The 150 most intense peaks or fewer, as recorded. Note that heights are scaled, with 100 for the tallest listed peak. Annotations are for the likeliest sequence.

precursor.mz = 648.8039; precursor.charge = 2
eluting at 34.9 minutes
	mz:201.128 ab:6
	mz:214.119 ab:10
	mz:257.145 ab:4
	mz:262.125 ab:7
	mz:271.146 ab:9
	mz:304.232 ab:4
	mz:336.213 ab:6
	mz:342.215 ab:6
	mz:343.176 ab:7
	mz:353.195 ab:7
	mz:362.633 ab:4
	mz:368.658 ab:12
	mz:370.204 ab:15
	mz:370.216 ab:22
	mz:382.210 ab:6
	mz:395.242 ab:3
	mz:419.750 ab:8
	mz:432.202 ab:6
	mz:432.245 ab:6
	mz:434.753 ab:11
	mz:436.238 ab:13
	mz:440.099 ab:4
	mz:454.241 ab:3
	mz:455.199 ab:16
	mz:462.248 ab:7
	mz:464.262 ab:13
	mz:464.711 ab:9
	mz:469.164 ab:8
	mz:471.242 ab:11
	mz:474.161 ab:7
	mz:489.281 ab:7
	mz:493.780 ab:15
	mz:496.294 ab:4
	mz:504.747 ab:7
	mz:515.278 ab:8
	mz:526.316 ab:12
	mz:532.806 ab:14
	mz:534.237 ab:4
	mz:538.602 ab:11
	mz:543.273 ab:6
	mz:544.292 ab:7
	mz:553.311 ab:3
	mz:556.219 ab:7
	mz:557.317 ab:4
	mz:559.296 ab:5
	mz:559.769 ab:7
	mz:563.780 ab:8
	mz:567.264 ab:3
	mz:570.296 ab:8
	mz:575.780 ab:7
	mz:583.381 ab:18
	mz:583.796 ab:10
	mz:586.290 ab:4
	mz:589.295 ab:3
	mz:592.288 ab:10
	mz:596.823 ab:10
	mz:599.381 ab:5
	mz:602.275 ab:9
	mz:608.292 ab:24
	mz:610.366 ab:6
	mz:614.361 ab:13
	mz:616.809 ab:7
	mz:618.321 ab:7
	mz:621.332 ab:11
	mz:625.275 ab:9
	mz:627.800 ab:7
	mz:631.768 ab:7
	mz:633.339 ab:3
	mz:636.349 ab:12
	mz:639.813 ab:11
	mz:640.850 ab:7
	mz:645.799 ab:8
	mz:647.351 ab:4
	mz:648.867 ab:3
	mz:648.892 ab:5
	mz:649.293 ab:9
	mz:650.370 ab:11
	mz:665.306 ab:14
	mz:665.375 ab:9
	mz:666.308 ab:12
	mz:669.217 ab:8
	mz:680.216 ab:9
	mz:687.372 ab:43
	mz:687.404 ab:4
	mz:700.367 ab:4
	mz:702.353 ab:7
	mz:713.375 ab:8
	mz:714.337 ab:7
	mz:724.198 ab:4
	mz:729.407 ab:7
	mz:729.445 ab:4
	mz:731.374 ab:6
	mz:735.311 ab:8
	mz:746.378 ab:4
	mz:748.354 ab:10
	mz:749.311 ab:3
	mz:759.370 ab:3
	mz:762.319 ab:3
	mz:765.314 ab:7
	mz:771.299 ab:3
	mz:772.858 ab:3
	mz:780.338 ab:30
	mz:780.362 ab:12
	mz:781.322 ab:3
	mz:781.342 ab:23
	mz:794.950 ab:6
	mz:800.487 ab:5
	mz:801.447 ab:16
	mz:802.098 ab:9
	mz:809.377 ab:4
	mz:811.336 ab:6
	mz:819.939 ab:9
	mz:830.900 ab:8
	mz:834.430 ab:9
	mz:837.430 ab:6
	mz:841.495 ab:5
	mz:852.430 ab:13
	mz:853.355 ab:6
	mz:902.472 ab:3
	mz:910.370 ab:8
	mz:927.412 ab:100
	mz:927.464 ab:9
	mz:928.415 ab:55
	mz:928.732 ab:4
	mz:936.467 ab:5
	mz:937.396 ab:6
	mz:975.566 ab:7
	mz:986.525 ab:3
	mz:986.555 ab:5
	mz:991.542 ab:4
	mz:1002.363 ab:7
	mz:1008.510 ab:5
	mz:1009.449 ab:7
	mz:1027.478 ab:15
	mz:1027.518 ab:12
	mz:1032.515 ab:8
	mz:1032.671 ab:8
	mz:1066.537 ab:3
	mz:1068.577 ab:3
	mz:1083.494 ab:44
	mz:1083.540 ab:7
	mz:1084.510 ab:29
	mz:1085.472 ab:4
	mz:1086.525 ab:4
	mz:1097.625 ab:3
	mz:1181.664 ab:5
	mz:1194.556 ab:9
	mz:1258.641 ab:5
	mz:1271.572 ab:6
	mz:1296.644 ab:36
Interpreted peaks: b2 at 214.119 | b3 at 271.146 | a4 at 342.215 | b4 at 370.204 | y3 at 436.238 | y8-18^2 at 455.199 | y4-17 at 534.237 | y5 at 608.292 | p-18^2 at 639.813 | y6 at 665.306 | y6 13C at 666.308 | y7-18 at 762.319 | y7 at 780.338 | y7 13C at 781.342 | y8-17 at 910.370 | y8 at 927.412 | y8 13C at 928.415 | y9-17 at 1009.449 | y10 at 1083.494
Proposed sequence: NVGVFN[Deamidated]GGDFNR
Chance of being right: 0.75

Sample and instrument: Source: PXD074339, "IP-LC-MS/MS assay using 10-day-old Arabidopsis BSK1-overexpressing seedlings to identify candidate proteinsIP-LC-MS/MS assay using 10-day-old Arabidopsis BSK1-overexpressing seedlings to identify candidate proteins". In terms of species, the sample is from Arabidopsis thaliana. The protease here was trypsin. The instrument was timsTOF Pro, and the fragmentation method was CID.